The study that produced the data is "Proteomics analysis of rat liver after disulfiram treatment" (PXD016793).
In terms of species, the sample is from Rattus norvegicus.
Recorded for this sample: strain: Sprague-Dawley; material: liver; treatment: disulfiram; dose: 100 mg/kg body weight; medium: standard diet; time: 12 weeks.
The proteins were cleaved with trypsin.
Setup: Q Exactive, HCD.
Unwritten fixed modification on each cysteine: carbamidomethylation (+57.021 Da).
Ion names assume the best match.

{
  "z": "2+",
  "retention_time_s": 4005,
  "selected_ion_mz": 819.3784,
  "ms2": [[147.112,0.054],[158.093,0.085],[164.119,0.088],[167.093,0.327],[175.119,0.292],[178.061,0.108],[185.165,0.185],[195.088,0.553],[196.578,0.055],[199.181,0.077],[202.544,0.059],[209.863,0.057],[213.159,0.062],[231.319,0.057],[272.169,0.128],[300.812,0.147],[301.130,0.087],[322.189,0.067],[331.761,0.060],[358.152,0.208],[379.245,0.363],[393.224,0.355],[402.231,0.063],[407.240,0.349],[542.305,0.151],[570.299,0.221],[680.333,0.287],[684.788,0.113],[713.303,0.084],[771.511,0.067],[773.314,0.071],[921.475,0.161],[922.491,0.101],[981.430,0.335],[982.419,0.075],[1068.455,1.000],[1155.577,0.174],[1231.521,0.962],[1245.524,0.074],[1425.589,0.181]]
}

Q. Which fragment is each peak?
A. 175.119 (y1); 322.189 (y2); 393.224 (y3); 680.333 (y6); 981.430 (y9); 1068.455 (y10); 1231.521 (y11); 684.788 (y12++); 1425.589 (y13); 713.303 (y13++); 213.159 (b2); 407.240 (b4); 570.299 (b5); 1245.524 (b12); 158.093 (y1-NH3); 185.165 (a2); 379.245 (a4); 542.305 (a5); 167.093 (int. GH-CO); 195.088 (int. GH); 301.130 (int. HY); 358.152 (int. GHY)

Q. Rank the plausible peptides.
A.
1) VIGHYSGEDATDAFR 0.99

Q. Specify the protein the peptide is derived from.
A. Acyl-CoA 6-desaturase (Fads2, Q9Z122), residues 59 to 73.

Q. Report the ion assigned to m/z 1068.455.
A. At m/z 1068.455 the ion is y10, which denotes the last 10 residues (SGEDATDAFR), charge 1+.

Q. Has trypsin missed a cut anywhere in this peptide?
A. Count: 0.

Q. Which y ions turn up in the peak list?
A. y1, y2, y3, y6, y9, y10, y11, y12 and y13.